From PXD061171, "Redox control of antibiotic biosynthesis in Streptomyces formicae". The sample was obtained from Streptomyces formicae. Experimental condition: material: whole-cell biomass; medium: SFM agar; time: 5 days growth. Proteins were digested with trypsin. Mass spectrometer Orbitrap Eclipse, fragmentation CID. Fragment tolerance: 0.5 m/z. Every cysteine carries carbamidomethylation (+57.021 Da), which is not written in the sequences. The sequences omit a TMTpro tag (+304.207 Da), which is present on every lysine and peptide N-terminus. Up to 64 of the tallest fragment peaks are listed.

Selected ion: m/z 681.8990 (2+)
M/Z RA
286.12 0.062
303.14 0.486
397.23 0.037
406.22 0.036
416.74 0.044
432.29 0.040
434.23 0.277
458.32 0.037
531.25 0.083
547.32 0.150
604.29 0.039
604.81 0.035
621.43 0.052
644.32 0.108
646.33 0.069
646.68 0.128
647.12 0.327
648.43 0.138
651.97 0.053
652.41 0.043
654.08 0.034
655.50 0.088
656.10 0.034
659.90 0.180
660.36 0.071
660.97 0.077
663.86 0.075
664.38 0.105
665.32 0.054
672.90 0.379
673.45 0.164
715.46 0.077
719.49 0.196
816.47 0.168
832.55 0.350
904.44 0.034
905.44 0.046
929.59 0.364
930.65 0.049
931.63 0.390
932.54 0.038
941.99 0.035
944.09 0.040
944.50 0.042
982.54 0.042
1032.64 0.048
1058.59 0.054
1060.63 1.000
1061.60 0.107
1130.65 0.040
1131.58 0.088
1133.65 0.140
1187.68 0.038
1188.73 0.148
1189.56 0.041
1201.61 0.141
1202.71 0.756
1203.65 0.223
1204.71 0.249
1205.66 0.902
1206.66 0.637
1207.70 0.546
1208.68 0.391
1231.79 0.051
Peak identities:
303.14  y2 +QR
432.29  y3 +E
531.25  y4 +V
644.32  y5 +L
715.46  y6 +A
816.47  y7 +T
929.59  y8 +L
434.23  b1 +E
547.32  b2 +L
648.43  b3 +T
719.49  b4 +A
832.55  b5 +L
931.63  b6 +V
1060.63  b7 +E
1188.73  b8 +Q
286.12  y2-NH3
406.22  a1
1032.64  a7
672.90  parent-H2O(2+)
930.65  y8 isotope
932.54  b6 isotope
1061.60  b7 isotope
1189.56  b8 isotope
Proposed peptide: ELTALVEQR
Posterior probability: 99%
Close rivals: none
Intensity explained: 43%
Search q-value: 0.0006
Source protein: Putative mutT-like protein (KY5_3691, A0A291QAI9)
Organism: Streptomyces formicae
Measured neutral mass: 1361.783 Da
Order taken from the database: none